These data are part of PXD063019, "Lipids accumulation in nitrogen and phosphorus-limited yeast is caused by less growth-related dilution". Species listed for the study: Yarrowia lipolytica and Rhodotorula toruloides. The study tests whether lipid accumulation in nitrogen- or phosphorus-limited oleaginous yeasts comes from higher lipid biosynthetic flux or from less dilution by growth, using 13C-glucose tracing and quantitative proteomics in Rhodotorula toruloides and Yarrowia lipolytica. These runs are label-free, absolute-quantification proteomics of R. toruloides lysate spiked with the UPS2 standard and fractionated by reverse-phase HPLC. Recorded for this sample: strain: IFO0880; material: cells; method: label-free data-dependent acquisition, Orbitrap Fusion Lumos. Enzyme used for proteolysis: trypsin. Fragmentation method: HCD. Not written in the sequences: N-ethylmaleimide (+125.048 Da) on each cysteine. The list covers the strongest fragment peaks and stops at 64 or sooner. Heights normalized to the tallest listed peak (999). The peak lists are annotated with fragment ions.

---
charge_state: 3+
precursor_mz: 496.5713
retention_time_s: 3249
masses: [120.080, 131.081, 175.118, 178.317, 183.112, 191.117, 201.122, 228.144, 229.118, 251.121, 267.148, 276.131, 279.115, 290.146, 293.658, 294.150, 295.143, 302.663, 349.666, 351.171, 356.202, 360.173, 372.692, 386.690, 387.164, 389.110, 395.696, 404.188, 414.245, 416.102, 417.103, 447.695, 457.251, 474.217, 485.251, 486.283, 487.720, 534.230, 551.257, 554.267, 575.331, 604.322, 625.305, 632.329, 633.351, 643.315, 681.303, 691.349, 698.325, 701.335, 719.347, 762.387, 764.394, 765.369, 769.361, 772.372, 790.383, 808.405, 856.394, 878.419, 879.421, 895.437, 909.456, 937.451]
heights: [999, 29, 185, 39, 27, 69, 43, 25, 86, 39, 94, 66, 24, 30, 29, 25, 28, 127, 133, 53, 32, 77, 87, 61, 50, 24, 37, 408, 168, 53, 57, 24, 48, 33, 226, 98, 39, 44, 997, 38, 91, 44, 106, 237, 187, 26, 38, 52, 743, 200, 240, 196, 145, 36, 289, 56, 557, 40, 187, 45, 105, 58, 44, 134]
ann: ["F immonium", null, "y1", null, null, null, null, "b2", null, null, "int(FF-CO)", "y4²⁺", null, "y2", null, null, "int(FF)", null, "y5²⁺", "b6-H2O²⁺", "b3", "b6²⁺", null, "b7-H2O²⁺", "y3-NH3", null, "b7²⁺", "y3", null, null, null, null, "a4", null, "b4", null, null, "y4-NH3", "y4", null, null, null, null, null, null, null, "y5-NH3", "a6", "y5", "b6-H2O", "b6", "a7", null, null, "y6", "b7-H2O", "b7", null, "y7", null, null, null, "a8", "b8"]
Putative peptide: ARQEFSAFFNDR (confidence 99%)
PTMs: none | Formula: C66H94N20O20 | Theoretical neutral mass: 1486.6953 Da | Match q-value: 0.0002 | Observed mass: 1486.692 Da